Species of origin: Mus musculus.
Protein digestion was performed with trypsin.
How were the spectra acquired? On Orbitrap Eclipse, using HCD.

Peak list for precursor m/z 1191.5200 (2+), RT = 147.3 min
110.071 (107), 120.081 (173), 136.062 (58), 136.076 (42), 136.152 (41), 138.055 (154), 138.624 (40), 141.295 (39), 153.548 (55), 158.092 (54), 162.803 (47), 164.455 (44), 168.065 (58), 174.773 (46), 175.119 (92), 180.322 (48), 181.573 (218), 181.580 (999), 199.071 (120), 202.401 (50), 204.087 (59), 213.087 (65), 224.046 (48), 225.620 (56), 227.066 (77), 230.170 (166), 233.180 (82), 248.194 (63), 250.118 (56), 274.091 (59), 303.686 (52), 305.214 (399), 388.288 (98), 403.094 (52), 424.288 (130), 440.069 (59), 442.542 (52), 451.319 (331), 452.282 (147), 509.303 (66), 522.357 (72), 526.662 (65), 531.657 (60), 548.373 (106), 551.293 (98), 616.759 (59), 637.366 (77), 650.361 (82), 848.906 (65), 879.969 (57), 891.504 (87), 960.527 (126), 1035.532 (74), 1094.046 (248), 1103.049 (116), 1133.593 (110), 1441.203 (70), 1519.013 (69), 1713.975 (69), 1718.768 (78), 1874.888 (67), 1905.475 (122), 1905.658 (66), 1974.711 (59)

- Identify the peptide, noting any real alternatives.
  (tmtpro)-FGGAFS(ph)EEDS(ph)QLVVNYR
Probability: 99%

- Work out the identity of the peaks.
  175.119	y1 +R
551.293	y4 +VNY
650.361	y5 +V
891.504	y7 +QL
452.282	b1 +(tmtpro)-F
509.303	b2 +G
637.366	b4 +GA
158.092	y1-17
960.527	y8-98
424.288	a1
120.081	imm F
136.076	imm Y
305.214	intact tag

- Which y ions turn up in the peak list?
  y1, y4, y5 and y7.

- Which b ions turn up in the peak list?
  b1, b2 and b4.

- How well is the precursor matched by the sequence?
  Theory gives m/z 1191.5224; the error is then -2.0 ppm.

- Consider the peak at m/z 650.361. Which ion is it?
  mz=650.361; ion=y5; description=the last 5 residues (VVNYR), charge 1+